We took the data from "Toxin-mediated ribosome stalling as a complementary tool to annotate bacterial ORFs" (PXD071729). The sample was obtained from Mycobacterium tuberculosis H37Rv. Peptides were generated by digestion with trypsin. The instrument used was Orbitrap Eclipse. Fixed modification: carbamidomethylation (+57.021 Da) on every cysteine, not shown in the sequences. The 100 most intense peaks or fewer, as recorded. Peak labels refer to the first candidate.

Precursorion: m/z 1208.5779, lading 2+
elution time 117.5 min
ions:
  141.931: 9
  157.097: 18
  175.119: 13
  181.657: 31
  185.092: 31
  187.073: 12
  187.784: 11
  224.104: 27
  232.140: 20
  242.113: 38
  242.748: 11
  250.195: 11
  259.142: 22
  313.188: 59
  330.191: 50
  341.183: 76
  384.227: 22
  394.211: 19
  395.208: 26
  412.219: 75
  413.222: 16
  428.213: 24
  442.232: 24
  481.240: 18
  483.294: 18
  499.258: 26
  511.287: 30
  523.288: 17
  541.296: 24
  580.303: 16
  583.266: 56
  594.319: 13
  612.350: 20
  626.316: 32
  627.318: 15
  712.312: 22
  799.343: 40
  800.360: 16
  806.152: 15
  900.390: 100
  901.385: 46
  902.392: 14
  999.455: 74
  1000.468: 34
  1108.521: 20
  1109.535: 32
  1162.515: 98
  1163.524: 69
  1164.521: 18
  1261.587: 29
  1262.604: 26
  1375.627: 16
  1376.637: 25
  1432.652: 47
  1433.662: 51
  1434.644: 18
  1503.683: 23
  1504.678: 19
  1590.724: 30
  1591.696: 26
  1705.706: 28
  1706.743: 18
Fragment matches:
175.119 y1 +R
232.140 y2 +G
395.208 y3 +Y
583.266 y5 +GM
712.312 y6 +E
799.343 y7 +S
900.390 y8 +T
999.455 y9 +V
1162.515 y10 +Y
1261.587 y11 +V
1375.627 y12 +N
1432.652 y13 +G
1503.683 y14 +A
1590.724 y15 +S
1108.521 y22^2+
442.232 b5
541.296 b6 +V
523.288 b6-H2O
594.319 b7-H2O
157.097 int. GV
185.092 int. SP
187.073 int. EG
224.104 int. PSG-H2O
242.113 int. PSG
341.183 int. PSGV
412.219 int. PSGVA
511.287 int. PSGVAV
413.222 int. PSGVA 13C
1163.524 y10 13C
1164.521 y10 13C2
1376.637 y12 13C
1433.662 y13 13C
1504.678 y14 13C
Ranking:
#1 LSPSGVAVDSAGNVYVTSEGMYGR [99%]
Modified residues: none
Molecular formula: C103H162N28O37S
Calculated mass: 2415.1376 Da
Mass error: +1.5 ppm
Share of listed intensity explained: 63%
Backbone bonds with an ion: 17 of 23
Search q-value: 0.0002
Neutral mass: 2415.141 Da
Order not shown by the fragments: L1-S2, P3-G5, A7-D9, G20-M21